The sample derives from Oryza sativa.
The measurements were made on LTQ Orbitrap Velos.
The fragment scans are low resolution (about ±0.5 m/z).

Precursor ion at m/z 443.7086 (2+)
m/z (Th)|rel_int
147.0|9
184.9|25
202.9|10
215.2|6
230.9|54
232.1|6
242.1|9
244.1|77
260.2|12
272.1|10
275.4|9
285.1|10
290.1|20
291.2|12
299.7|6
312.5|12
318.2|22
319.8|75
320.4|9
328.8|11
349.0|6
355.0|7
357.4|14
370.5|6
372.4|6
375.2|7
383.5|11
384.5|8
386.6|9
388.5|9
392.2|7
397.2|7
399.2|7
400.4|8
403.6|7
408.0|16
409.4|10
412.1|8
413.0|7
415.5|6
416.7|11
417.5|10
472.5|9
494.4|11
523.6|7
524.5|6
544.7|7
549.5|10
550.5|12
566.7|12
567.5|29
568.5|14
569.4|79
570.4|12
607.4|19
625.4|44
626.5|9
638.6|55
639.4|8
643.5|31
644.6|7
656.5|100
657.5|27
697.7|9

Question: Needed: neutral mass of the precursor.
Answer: 885.403 Da; that is (m/z − 1.00728) times 2.

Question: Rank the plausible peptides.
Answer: MVSAT(ph)AVK (confidence 95%)

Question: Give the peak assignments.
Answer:
- 318.2: b(3)+
- 328.8: y(6)++
- 400.4: y(4)-H3PO4+
- 569.4: y(5)+
- 656.5: y(6)+

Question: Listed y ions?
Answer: y5 and y6.

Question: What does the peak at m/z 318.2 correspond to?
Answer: You are looking at b(3)+ at m/z 318.2, which corresponds to the first 3 residues (MVS), charge 1+.

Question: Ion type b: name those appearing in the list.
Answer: b3.